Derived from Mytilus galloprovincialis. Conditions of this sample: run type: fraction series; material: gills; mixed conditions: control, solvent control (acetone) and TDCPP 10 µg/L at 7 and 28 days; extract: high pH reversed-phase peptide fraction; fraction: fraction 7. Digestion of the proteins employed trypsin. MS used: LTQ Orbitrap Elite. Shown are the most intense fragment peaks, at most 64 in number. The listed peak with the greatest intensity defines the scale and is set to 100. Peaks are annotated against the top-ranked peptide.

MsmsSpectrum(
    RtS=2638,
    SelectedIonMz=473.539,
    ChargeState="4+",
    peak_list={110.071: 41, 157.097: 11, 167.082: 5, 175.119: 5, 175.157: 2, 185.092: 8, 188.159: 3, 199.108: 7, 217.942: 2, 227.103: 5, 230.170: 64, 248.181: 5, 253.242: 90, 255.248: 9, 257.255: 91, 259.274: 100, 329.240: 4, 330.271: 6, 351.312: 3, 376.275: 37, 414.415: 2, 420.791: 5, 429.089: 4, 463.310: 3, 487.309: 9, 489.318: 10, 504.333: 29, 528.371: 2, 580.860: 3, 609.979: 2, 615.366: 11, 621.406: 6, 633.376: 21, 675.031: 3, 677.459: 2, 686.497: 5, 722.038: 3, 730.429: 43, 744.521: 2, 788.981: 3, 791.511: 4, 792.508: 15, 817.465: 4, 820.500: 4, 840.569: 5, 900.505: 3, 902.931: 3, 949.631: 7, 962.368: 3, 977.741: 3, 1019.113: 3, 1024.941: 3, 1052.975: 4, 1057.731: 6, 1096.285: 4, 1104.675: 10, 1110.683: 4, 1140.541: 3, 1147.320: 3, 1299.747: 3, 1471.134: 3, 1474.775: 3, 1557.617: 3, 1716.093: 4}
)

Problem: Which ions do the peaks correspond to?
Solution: y1 +K[TMT6plex] (376.275); y2 +Q (504.333); y3 +E (633.376); y4 +P (730.429); y5 +S (817.465); b1 +[TMT6plex]-V (329.240); b2 +K[TMT6plex] (686.497); b4 +PG (840.569); b4^2 (420.791); b5^2 +H (489.318); y2-NH3 (487.309); y3-H2O (615.366); H immonium (110.071); tag ion (230.170)

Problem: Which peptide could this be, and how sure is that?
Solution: [TMT6plex]-VK[TMT6plex]PGHPSPEQK[TMT6plex] (confidence 0.99)

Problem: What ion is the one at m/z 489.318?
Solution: mz=489.318; ion=b5^2; description=the first 5 residues (VKPGH), charge 2+

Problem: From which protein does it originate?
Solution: F-box protein 16 (MGAL_10B044427, A0A8B6E1B1), residues 321 to 331; the same sequence is also encoded elsewhere (other genes: 1).